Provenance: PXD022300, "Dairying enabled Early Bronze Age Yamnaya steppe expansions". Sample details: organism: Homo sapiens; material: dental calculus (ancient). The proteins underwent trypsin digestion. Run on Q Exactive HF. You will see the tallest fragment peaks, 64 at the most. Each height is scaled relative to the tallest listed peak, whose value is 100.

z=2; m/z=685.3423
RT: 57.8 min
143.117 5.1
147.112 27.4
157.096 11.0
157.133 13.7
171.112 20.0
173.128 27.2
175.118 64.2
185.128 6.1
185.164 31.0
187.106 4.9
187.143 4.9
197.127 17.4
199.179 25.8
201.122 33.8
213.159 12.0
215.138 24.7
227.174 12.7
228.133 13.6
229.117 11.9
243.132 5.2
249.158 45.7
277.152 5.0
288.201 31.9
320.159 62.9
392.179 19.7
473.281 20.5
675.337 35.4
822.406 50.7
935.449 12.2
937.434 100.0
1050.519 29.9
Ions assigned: 175.118 -> y1, 473.281 -> y4, 675.337 -> y6, 822.406 -> y7, 937.434 -> y8, 1050.519 -> y9, 157.096 -> b2, 320.159 -> b3, 157.133 -> internal AI-CO, 185.128 -> internal AI, 201.122 -> internal LD-CO, 228.133 -> internal IN, 229.117 -> internal LD, 249.158 -> internal YL-CO, 277.152 -> internal YL, 392.179 -> internal YLD
Suggested sequence: GVYLDFSDAINR
Match probability: 99%
Could also be: none in contention
Modified residues: none
Molecular formula: C61H92N16O20
Calculated mass: 1368.6674 Da
Precursor mass error: +1.9 ppm
Intensity explained: 67%
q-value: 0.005